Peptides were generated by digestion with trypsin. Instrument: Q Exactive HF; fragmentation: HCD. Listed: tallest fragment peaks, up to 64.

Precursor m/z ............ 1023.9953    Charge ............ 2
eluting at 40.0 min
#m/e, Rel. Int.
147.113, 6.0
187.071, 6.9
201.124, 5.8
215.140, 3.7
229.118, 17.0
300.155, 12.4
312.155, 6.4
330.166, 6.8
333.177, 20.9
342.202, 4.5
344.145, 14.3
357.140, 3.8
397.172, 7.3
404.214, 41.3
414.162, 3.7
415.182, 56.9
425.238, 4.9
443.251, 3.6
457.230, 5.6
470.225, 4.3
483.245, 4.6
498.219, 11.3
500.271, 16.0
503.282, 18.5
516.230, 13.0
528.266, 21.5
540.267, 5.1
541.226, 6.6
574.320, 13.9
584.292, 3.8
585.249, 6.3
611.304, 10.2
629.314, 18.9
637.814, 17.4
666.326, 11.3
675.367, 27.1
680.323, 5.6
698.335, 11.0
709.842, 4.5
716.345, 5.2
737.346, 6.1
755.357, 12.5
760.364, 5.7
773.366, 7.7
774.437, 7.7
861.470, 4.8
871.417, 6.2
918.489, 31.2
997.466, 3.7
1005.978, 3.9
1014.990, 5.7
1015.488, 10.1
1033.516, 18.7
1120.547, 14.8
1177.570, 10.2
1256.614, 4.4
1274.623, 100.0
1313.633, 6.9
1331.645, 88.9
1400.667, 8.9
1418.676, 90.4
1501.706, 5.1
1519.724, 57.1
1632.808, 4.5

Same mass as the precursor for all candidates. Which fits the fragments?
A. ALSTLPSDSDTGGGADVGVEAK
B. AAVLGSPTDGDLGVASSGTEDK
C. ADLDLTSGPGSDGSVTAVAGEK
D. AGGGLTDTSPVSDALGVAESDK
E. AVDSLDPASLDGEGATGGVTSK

Best fit: C
Counting the matched b and y ions gives 2 for A, 1 for B, 28 for C, 1 for D and 2 for E.

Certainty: 0.99
Assignments: 147.11 y1 | 333.18 y3 | 404.21 y4 | 503.28 y5 | 574.32 y6 | 675.37 y7 | 774.44 y8 | 861.47 y9 | 918.49 y10 | 1033.52 y11 | 1120.55 y12 | 1177.57 y13 | 1274.62 y14 | 637.81 y14^2 | 1331.65 y15 | 666.33 y15^2 | 1418.68 y16 | 709.84 y16^2 | 1519.72 y17 | 760.36 y17^2 | 1632.81 y18 | 187.07 b2 | 300.16 b3 | 415.18 b4 | 528.27 b5 | 629.31 b6 | 716.35 b7 | 773.37 b8 | 1256.61 y14-H2O | 1313.63 y15-H2O | 1400.67 y16-H2O | 1501.71 y17-H2O | 397.17 b4-H2O | 611.30 b6-H2O | 698.34 b7-H2O | 755.36 b8-H2O | 500.27 a5 | 1014.99 prec-H2O^2 | 1015.49 prec-NH3^2 | 201.12 internal-VT | 215.14 internal-LT | 229.12 internal-DL | 312.16 internal-DLT-H2O | 330.17 internal-DLT | 342.20 internal-LDL | 344.15 internal-DLD | 357.14 internal-PGSD | 414.16 internal-PGSDG | 443.25 internal-LDLT | 457.23 internal-DLDL